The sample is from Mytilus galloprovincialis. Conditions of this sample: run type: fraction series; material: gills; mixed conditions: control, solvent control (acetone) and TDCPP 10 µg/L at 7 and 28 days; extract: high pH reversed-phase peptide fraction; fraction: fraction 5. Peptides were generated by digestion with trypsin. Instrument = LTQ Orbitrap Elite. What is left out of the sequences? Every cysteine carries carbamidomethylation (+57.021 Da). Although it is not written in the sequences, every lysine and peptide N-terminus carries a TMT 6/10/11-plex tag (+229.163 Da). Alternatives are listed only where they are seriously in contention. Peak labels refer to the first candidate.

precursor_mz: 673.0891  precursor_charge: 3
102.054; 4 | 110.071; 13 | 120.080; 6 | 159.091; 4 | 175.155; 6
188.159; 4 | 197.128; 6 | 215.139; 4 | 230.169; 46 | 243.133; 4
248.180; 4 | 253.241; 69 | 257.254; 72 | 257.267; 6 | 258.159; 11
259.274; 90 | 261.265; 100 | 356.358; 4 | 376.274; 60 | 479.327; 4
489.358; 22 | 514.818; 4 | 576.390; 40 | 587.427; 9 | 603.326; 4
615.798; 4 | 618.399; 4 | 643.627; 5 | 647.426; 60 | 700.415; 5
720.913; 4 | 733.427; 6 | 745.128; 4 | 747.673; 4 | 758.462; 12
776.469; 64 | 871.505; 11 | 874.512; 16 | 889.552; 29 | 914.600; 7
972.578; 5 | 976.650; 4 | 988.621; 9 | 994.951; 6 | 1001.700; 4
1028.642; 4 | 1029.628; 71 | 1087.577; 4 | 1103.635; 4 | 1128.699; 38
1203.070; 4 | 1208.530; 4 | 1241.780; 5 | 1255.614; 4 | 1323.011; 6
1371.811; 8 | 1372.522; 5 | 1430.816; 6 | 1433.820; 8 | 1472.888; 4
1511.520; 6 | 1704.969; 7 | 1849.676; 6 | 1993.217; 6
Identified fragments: 1029.628 = b5; 776.469 = y5; 376.274 = y1; 647.426 = y4; 230.169 = tag ion; 576.390 = y3; 1128.699 = b6; 889.552 = y6; 489.358 = y2; 758.462 = y5-18; 988.621 = y7; 587.427 = b1; 914.600 = b4; 1430.816 = y11; 1241.780 = b7; 243.133 = internal-IE; 215.139 = internal-IE-28; 102.054 = E immonium
Assignment: KLVDDVIEASIK (secure)
Modified residues: only the fixed ones
Chemical formula: C83[13C]12H164N17[15N]3O26
Cleavages seen: 9 of 11
Precursor neutral mass: 2016.245 Da
Order not fixed by the main ion series: L2-D4